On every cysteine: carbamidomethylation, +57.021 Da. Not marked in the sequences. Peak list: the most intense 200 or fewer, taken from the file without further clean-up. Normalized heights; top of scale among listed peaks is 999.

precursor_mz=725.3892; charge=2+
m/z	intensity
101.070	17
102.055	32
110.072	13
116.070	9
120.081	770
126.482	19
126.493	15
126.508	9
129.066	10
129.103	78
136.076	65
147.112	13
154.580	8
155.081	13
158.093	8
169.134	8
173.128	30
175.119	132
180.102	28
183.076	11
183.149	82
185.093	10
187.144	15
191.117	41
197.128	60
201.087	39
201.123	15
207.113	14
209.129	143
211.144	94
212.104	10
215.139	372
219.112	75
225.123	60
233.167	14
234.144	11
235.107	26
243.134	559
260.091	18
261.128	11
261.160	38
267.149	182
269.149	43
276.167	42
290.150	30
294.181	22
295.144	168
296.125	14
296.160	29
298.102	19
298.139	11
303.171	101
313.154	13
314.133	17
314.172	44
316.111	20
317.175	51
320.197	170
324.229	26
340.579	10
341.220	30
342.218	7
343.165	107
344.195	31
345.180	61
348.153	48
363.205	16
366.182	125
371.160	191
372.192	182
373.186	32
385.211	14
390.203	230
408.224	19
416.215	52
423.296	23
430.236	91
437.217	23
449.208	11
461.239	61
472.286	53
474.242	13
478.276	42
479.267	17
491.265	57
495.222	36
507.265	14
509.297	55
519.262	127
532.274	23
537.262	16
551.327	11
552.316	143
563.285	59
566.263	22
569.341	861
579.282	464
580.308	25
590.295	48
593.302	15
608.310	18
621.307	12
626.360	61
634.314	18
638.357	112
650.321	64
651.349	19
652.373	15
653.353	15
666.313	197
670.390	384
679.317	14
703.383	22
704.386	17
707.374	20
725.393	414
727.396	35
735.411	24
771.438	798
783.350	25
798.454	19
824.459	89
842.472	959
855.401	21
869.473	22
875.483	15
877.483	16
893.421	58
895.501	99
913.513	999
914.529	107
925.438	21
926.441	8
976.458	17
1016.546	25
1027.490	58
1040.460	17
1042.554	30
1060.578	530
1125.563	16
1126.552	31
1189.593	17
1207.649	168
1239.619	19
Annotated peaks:
175.119 → y1+
276.167 → y2+
472.286 → y4+
569.341 → y5+
670.390 → y6+
771.438 → y7+
842.472 → y8+
913.513 → y9+
1060.578 → y10+
1207.649 → y11+
243.134 → b2+
390.203 → b3+
608.310 → b5+
158.093 → y1-NH3+
551.327 → y5-H2O+
552.316 → y5-NH3+
652.373 → y6-H2O+
824.459 → y8-H2O+
895.501 → y9-H2O+
225.123 → b2-H2O+
372.192 → b3-H2O+
519.262 → b4-H2O+
590.295 → b5-H2O+
102.055 → a1+
215.139 → a2+
725.393 → precursor++
169.134 → int. PV-CO
173.128 → int. VT-CO
191.117 → int. FA-CO
197.128 → int. PV
201.123 → int. VT
219.112 → int. FA
233.167 → int. LF-CO
261.160 → int. LF
267.149 → int. FF-CO
290.150 → int. FAA
294.181 → int. PPV
295.144 → int. FF
296.160 → int. TPP
345.180 → int. AATT
366.182 → int. FFA
437.217 → int. FFAA
479.267 → int. LFFA
120.081 → immonium F
Proposed peptide: ELFFAATTPPVTR (confidence 99%)
Chemical formula: C68H104N16O19
Calculated mass: 1448.7664 Da
Mass error: -1.7 ppm
Bond coverage: 10 of 12
Organism: Sordaria macrospora
Measured neutral mass: 1448.764 Da

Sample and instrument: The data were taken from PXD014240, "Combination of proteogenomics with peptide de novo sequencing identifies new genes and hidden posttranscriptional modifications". Organism: Sordaria macrospora. Digestion was done with trypsin.